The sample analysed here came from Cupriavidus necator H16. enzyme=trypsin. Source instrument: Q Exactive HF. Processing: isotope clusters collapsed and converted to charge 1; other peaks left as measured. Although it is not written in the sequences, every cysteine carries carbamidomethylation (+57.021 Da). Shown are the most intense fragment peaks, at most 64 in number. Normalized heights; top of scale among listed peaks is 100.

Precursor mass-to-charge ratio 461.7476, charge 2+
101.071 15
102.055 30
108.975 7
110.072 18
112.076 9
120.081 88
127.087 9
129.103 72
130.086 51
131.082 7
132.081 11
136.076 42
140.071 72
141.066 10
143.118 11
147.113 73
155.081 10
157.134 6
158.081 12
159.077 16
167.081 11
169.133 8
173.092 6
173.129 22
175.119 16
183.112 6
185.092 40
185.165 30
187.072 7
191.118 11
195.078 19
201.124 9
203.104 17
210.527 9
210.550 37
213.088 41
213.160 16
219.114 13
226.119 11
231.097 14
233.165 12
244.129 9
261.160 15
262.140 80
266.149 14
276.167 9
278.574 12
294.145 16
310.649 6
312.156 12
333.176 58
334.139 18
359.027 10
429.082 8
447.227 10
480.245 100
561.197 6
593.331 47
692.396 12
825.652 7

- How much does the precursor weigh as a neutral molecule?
  921.481 Da = 2 × (m/z − 1.00728).

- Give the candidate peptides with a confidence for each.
  ETVIFADK
Estimated confidence: secure
Next best: none found

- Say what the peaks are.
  [(102.06, "a(1)"), (120.08, "immonium F"), (129.10, "y(1)-H2O"), (130.09, "y(1)-NH3"), (147.11, "y(1)"), (159.08, "internal AD-CO"), (173.13, "internal TV-CO"), (183.11, "internal TV-H2O"), (185.17, "internal VI-CO"), (187.07, "internal AD"), (191.12, "internal FA-CO"), (201.12, "internal TV"), (203.10, "a(2)"), (213.09, "b(2)-H2O"), (213.16, "internal VI"), (219.11, "internal FA"), (231.10, "b(2)"), (233.17, "internal IF-CO"), (244.13, "y(2)-H2O"), (261.16, "internal IF"), (262.14, "y(2)"), (312.16, "b(3)-H2O"), (333.18, "y(3)"), (334.14, "internal FAD"), (447.23, "internal IFAD"), (480.25, "y(4)"), (593.33, "y(5)"), (692.40, "y(6)")]

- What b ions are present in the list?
  b2.

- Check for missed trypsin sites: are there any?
  There are none.

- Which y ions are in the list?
  y1, y2, y3, y4, y5 and y6.

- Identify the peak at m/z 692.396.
  Identity of m/z 692.396: y(6) - the last 6 residues (VIFADK), charge 1+.